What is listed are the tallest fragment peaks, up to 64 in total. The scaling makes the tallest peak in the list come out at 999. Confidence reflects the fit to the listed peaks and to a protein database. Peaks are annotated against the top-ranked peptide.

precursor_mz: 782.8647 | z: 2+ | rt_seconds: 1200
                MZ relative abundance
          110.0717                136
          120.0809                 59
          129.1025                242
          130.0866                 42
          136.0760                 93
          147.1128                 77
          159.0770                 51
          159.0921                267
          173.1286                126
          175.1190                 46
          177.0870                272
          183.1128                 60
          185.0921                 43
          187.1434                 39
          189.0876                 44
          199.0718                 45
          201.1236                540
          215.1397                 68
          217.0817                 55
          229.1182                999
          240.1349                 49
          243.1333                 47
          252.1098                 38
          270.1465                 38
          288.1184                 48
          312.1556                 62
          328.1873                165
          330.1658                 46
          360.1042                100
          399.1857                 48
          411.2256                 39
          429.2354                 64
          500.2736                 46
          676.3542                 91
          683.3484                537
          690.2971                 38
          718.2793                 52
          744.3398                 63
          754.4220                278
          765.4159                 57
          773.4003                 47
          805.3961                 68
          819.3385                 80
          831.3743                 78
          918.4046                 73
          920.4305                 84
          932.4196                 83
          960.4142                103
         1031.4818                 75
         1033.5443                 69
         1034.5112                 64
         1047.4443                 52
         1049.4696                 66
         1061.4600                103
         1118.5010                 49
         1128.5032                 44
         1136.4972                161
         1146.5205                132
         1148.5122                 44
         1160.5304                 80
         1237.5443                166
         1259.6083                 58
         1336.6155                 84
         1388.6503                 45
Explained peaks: 177.0870 y2 | 676.3542 y6 | 805.3961 y7 | 920.4305 y8 | 1049.4696 y9 | 1136.4972 y10 | 1237.5443 y11 | 1336.6155 y12 | 229.1182 b2 | 328.1873 b3 | 429.2354 b4 | 1146.5205 b10 | 1259.6083 b11 | 1388.6503 b12 | 159.0770 y2-H2O | 288.1184 y3-H2O | 1118.5010 y10-H2O | 411.2256 b4-H2O | 1128.5032 b10-H2O | 201.1236 a2 | 189.0876 int. TS | 199.0718 int. SE-H2O | 215.1397 int. EL-CO | 217.0817 int. SE | 243.1333 int. EL | 312.1556 int. EVT-H2O | 330.1658 int. EVT | 500.2736 int. EKEL
Best candidate: VEVTSEDEKELESA [almost certain]
Mods: none
Elemental formula: C64H105N15O30
Calculated mass: 1563.7152 Da
Error: -0.2 ppm
Explained intensity: 51%
Bonds covered: 10 of 13
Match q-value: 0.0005
Source protein: 3-isopropylmalate dehydratase (LEU1, P07264)

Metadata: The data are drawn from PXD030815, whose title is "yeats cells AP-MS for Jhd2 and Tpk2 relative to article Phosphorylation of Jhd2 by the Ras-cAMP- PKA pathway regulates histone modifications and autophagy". Sample species: Saccharomyces cerevisiae. The study asks how glucose availability, via the Ras-cAMP-PKA pathway, regulates histone H3K4 trimethylation through phosphorylation of the demethylase Jhd2 by the PKA subunit Tpk2. Affinity purification-mass spectrometry of tagged Jhd2 and Tpk2 from yeast was used to find interacting proteins and to map Jhd2 phosphorylation sites (S321, S340). Conditions of this sample: material: affinity-purified protein complexes from cell lysate; medium: YPD rich medium; time: grown to OD600 1.0; extract: anti-FLAG or IgG bead affinity purification, on-bead trypsin digest. Proteins were proteolysed with trypsin. Instrument = Q Exactive HF; fragmentation = HCD.